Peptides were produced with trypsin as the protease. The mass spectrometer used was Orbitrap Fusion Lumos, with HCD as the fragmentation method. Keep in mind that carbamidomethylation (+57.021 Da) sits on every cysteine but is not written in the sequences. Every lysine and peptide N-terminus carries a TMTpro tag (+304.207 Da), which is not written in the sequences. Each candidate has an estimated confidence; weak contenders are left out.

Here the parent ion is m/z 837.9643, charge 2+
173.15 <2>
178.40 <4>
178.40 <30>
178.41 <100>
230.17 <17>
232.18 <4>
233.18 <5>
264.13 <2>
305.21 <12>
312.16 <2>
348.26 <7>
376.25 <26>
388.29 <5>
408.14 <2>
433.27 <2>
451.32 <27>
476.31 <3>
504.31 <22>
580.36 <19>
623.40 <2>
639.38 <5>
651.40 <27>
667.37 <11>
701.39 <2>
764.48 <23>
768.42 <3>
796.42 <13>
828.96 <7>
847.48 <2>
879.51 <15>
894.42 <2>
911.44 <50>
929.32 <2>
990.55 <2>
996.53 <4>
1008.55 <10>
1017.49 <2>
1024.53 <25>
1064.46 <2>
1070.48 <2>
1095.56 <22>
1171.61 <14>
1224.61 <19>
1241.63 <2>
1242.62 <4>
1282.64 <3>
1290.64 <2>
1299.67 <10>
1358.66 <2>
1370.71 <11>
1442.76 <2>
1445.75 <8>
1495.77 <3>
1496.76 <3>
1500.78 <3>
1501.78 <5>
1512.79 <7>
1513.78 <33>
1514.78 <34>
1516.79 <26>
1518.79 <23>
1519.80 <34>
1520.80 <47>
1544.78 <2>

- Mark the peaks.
  intact tag: 305.21
a1: 348.26
b1: 376.25
YED internal: 408.14
y1: 451.32
a2: 476.31
b2: 504.31
y2: 580.36
a3: 639.38
y3: 651.40
b3: 667.37
y4: 764.48
a4: 768.42
b4: 796.42
p-18(2+): 828.96
y5: 879.51
b5-17: 894.42
b5: 911.44
y6-18: 990.55
a6: 996.53
y6: 1008.55
b6: 1024.53
b7: 1095.56
y7: 1171.61
b8: 1224.61
y8-17: 1282.64
y8: 1299.67

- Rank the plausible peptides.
  1. AQYEDIAQ[Deamidated]K (prob. 0.99)

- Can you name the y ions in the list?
  y1, y2, y3, y4, y5, y6, y7 and y8.

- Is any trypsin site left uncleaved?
  Zero missed sites.

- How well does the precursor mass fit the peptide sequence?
  The theoretical value, m/z 837.9633, yields a relative error of +1.1 ppm.